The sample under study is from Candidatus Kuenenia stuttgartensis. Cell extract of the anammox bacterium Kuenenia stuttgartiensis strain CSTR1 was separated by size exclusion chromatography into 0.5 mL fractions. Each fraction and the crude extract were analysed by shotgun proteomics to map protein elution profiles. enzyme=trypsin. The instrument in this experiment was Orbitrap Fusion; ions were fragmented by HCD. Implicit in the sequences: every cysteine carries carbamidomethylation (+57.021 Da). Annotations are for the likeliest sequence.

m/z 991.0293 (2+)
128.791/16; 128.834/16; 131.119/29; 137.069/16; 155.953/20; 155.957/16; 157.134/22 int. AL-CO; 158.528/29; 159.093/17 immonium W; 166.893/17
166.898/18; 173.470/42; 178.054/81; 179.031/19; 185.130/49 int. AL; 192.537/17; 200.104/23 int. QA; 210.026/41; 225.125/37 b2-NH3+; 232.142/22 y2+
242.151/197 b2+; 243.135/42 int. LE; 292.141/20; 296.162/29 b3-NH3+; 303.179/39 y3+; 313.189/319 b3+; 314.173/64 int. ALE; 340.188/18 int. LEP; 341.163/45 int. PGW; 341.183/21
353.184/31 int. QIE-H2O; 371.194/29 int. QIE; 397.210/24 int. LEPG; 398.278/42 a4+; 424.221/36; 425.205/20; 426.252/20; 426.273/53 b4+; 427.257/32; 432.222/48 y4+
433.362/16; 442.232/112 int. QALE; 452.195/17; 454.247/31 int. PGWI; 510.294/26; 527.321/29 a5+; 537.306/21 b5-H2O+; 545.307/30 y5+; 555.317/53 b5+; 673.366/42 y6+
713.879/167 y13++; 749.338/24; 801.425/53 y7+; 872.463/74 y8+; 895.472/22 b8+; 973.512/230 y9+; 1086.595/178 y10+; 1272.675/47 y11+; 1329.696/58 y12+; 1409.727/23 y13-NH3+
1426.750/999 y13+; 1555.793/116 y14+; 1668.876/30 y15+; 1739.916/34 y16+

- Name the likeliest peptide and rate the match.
  LQALEPGWITAQQIEAGR
Reliability: 99%